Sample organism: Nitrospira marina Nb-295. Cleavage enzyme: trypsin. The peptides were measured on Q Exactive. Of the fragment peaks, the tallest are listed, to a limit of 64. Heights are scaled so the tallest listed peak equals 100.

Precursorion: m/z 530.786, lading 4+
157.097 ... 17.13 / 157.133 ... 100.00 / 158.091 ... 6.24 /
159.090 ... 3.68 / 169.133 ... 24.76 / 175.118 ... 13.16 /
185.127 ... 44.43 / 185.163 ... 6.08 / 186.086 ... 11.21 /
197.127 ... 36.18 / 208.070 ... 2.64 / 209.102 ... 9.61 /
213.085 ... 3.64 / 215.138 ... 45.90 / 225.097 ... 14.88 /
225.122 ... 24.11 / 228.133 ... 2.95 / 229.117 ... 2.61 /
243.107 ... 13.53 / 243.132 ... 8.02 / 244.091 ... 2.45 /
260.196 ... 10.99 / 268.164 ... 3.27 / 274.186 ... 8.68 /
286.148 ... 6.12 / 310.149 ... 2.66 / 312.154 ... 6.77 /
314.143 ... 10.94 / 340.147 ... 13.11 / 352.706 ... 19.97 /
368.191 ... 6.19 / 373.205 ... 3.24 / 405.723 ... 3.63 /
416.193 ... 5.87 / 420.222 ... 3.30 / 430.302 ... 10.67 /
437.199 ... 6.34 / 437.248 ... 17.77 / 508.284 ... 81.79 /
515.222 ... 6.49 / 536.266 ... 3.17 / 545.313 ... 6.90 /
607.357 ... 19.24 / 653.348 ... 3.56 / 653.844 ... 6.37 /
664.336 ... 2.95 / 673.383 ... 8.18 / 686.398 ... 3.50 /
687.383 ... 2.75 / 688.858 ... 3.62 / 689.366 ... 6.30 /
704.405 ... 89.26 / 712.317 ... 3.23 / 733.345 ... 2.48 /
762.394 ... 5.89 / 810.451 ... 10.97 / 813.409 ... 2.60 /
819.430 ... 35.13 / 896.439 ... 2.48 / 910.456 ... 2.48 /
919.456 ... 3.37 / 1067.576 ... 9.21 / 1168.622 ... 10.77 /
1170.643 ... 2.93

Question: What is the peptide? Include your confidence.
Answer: AIVGANAFAHTSGIHQDGLLK, 99%

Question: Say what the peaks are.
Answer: 260.196 is y2, 430.302 is y4, 673.383 is y6, 810.451 is y7, 405.723 is y7++, 1067.576 is y10, 1168.622 is y11, 653.348 is y12++, 688.858 is y13++, 762.394 is y14++, 185.127 is b2, 910.456 is y18-NH3++, 508.284 is b6-H2O, 157.133 is a2, 228.133 is internal VGA, 243.107 is internal GAN, 310.149 is internal AHT, 314.143 is internal GANA

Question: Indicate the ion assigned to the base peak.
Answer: The ion a2 accounts for m/z 157.133: the first 2 residues (AI), charge 1+, minus CO.

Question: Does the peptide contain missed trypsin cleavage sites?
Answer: No missed cleavages.

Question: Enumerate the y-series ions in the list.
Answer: y2, y4, y6, y7, y10, y11, y12, y13 and y14.